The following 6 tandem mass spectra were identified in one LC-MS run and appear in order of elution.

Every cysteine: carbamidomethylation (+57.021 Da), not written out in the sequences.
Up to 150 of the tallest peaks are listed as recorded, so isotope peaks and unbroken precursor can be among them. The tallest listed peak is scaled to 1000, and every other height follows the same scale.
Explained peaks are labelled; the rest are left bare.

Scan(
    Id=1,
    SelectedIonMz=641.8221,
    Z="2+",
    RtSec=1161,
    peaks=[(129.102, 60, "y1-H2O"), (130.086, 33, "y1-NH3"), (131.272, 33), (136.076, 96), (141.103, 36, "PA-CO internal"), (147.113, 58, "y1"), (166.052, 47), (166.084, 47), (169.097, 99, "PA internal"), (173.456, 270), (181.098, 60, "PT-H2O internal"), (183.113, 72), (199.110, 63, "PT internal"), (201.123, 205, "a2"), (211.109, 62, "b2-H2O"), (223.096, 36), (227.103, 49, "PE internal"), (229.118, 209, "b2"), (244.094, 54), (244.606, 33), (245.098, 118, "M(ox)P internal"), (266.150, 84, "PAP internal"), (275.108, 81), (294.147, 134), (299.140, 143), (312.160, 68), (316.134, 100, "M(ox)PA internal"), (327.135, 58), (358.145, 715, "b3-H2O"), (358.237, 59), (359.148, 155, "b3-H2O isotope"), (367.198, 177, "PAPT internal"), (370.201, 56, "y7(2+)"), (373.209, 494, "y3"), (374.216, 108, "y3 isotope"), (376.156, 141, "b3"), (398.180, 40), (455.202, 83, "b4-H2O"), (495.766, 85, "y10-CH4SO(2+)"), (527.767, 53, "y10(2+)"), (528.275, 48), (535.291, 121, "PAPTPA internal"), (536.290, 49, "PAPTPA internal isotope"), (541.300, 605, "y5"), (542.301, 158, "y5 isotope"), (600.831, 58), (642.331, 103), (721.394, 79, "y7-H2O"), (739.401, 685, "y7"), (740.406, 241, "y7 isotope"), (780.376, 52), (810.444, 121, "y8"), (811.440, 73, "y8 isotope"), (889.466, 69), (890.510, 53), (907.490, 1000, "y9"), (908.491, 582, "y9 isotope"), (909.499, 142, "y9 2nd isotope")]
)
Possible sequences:
#1 EVM(ox)PAPTPAPEK, probability 0.99
PTMs: oxidation on M3

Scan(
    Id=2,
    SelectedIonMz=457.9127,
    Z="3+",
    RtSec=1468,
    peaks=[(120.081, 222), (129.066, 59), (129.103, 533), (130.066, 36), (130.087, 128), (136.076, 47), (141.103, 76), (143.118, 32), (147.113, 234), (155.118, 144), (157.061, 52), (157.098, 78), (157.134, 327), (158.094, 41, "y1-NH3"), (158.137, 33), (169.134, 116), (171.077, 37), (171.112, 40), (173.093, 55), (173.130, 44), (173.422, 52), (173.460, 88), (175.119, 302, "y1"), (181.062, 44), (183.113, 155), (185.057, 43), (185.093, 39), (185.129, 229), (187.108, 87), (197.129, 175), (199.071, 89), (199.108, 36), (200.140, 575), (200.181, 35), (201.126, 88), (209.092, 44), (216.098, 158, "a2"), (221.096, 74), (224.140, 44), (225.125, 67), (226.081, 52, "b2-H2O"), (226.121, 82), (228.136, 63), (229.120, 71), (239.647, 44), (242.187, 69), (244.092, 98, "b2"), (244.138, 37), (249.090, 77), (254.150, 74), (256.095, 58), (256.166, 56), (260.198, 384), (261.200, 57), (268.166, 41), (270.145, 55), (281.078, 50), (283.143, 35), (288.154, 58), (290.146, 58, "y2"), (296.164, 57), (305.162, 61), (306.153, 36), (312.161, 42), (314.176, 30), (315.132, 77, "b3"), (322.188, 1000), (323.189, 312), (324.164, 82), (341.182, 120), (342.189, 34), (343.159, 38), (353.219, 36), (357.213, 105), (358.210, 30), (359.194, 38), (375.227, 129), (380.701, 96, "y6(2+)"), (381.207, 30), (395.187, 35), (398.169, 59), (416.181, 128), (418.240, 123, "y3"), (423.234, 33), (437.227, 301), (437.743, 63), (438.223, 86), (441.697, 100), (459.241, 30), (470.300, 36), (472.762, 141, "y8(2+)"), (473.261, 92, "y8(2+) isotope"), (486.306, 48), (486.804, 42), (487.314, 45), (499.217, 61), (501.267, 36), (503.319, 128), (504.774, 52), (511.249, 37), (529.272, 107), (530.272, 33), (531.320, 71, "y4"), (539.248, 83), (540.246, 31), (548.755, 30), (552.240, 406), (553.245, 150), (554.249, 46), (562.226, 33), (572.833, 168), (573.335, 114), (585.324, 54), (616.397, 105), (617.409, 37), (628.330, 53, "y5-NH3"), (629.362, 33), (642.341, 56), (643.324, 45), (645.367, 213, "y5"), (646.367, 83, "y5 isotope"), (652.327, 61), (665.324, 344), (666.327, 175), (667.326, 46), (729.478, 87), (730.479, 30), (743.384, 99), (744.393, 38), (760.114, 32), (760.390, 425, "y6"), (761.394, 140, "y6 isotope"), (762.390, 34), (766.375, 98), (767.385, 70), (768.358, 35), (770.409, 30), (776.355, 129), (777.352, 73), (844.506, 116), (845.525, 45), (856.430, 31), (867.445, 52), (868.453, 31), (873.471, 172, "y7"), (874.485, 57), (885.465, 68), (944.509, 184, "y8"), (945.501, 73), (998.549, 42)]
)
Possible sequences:
#1 NEALAIDNLKDR, probability 0.99
PTMs: none

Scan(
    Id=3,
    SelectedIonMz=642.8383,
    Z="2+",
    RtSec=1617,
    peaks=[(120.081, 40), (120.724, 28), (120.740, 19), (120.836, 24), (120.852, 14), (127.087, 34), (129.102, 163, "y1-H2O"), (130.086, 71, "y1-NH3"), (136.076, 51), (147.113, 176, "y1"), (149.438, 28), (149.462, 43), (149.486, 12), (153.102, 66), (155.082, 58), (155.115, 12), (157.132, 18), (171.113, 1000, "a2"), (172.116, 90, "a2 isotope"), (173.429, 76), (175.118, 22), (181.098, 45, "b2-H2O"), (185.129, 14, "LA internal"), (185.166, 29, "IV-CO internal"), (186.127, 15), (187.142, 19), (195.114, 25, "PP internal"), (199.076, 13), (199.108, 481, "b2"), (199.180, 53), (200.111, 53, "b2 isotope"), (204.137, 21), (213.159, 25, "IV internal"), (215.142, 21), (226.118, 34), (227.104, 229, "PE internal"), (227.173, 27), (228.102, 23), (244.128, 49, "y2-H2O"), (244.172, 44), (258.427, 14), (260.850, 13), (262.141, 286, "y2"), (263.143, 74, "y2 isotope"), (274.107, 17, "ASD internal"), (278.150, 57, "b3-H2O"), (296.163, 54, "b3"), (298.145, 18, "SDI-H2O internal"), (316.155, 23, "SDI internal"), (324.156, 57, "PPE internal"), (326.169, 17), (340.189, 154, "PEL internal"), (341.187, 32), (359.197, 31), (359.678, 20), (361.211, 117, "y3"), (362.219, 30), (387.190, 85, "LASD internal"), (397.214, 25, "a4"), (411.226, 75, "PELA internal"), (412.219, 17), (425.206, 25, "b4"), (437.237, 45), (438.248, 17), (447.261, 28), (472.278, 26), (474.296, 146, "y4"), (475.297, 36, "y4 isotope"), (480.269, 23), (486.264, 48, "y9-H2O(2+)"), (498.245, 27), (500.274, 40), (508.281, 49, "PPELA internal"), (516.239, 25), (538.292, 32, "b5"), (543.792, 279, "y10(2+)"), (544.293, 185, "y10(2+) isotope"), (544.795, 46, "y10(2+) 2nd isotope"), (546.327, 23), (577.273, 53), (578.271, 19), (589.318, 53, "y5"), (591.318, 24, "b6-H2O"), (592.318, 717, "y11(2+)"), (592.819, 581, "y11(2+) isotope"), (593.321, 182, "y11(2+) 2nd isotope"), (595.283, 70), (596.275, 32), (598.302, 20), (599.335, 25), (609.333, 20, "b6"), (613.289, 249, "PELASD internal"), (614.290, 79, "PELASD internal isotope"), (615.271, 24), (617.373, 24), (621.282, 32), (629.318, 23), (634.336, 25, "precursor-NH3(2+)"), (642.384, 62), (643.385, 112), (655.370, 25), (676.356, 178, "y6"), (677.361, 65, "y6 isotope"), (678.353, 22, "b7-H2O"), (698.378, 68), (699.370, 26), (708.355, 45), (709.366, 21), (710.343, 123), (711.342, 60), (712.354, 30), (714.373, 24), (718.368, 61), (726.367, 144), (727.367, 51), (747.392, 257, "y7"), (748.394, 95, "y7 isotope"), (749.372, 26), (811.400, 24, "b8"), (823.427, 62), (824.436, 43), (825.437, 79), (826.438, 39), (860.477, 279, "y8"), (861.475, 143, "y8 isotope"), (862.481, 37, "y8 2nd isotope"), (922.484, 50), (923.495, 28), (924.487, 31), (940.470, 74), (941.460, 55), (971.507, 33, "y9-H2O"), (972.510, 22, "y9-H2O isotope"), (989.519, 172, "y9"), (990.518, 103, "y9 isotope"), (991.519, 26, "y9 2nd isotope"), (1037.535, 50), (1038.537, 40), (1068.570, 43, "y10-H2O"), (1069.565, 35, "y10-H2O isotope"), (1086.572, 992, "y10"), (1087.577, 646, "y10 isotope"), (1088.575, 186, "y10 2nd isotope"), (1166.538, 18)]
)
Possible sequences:
#1 TPPELASDIVDK, probability 0.99
PTMs: none

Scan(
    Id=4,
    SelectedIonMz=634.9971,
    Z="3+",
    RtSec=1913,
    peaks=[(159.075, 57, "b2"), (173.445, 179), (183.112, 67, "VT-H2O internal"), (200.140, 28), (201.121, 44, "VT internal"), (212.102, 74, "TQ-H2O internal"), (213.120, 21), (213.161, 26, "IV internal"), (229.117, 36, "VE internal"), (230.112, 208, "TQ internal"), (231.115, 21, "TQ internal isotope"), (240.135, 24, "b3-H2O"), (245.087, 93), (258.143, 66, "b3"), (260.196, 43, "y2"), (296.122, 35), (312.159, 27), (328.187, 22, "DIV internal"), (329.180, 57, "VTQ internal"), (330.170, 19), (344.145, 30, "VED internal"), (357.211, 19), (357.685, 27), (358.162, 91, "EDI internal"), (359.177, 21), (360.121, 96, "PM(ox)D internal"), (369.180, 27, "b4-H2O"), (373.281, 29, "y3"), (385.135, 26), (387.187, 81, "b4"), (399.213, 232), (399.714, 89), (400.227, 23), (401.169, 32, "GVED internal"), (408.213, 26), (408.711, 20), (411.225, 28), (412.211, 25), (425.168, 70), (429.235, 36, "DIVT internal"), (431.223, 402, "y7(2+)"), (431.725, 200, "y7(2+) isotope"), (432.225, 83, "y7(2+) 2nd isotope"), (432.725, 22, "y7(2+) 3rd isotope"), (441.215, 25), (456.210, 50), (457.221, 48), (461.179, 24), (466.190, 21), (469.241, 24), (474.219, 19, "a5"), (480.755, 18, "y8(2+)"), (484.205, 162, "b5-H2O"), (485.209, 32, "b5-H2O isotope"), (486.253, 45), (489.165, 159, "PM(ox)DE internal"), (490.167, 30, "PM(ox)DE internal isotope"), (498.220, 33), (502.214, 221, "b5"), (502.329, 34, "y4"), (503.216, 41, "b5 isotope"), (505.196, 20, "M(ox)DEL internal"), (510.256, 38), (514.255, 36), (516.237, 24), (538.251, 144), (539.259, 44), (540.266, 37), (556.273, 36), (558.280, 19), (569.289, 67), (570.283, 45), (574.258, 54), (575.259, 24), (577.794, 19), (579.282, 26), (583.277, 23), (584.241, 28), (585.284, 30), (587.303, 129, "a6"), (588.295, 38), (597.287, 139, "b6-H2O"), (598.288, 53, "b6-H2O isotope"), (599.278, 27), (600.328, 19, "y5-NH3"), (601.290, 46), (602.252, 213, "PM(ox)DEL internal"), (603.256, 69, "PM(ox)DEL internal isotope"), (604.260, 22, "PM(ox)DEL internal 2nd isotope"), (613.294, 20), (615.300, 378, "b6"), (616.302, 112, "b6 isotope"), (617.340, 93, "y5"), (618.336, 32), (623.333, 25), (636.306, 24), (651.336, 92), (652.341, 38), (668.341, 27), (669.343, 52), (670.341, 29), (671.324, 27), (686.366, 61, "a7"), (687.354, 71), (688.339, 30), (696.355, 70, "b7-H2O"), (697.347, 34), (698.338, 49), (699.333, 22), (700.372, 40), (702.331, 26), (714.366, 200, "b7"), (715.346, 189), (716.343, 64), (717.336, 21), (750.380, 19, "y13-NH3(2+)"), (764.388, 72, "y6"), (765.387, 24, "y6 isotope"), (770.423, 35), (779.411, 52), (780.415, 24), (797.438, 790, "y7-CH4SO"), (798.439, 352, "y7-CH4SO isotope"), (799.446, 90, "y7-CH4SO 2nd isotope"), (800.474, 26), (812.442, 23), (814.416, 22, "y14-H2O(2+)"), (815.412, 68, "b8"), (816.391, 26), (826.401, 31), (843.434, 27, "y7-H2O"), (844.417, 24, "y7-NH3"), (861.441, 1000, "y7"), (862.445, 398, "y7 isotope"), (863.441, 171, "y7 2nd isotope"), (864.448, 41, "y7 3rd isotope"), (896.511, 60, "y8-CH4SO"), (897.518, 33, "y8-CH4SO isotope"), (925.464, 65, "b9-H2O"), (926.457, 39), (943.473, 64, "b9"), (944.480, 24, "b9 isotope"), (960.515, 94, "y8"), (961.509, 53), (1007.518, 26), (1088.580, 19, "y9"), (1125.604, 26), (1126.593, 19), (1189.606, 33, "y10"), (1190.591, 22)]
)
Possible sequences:
#1 TGVEDIVTQVPM(ox)DELIK, probability 0.99
PTMs: oxidation on M12

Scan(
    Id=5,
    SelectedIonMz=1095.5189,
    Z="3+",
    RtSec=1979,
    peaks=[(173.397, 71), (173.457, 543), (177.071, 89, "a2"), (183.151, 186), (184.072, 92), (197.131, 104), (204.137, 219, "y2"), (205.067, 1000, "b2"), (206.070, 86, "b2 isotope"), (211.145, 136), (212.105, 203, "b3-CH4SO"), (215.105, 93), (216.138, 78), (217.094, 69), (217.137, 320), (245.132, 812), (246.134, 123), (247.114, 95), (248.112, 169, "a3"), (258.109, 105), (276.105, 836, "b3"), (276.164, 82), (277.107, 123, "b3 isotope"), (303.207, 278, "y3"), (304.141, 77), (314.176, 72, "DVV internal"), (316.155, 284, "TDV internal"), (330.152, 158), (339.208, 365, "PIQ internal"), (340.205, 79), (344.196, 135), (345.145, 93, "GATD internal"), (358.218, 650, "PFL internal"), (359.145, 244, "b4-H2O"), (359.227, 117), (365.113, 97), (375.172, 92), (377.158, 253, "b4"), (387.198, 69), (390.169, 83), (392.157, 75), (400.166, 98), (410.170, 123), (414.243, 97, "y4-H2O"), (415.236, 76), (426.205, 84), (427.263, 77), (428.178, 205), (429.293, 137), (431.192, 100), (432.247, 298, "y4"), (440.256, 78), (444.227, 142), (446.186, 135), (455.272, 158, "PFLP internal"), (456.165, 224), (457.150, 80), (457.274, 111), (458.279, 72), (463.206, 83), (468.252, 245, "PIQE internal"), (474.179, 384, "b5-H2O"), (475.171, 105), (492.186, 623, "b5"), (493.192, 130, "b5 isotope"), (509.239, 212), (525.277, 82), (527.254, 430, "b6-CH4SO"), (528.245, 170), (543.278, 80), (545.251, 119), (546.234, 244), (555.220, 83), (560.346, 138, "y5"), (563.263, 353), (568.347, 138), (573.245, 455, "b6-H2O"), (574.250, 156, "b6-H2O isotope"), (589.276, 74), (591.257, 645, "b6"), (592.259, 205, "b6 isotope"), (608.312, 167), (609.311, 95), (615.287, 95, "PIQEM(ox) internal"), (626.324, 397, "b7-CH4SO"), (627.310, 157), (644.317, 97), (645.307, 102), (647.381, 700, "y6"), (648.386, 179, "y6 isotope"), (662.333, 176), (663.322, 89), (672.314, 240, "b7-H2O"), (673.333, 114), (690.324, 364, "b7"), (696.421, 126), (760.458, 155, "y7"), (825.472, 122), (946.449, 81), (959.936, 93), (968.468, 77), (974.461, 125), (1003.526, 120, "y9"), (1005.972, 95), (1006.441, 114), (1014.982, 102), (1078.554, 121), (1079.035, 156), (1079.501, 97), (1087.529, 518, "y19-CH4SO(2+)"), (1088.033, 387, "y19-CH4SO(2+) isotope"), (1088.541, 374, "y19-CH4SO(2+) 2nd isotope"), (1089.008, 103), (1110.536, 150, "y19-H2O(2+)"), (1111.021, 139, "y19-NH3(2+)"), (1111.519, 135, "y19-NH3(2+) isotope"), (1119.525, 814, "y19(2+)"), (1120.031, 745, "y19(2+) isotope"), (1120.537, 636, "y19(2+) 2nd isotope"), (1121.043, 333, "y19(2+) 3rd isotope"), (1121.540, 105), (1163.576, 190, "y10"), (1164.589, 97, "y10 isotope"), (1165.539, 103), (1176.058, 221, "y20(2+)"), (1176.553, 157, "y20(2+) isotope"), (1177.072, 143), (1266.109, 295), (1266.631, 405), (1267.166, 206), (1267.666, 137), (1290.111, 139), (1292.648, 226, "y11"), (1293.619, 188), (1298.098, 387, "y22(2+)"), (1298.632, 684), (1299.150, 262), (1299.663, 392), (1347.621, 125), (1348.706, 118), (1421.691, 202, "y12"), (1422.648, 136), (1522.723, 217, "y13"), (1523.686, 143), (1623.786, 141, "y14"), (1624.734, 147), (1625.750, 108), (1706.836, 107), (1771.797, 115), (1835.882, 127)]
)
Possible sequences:
#1 M(ox)GATDVVPFLPIQEM(ox)TTEECNEISKEVGK, probability 0.99
PTMs: oxidation on M1 and oxidation on M15

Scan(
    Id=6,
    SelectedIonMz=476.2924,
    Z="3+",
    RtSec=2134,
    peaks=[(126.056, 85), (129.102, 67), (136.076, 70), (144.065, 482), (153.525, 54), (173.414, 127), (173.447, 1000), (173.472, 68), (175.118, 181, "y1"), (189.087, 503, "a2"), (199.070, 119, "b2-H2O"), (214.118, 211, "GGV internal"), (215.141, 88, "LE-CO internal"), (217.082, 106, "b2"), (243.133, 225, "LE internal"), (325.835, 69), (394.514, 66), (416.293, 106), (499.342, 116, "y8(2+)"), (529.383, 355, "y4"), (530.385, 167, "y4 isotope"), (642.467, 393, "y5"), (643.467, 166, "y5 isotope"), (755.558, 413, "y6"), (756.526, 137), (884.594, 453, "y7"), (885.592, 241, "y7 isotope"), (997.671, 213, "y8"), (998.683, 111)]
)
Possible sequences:
#1 DTGGVLEILLIKR, probability 0.99
PTMs: none

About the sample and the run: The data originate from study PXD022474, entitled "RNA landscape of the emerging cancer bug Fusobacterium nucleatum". The sample derives from Fusobacterium nucleatum subsp. nucleatum ATCC 23726. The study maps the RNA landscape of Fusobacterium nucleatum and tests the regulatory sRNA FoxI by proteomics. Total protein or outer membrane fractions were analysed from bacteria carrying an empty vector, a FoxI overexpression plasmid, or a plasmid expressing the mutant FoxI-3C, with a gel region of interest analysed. Sample conditions: strain: ATCC 23726. The sample was digested using trypsin. Precursors were fragmented using HCD; instrument: Orbitrap Fusion.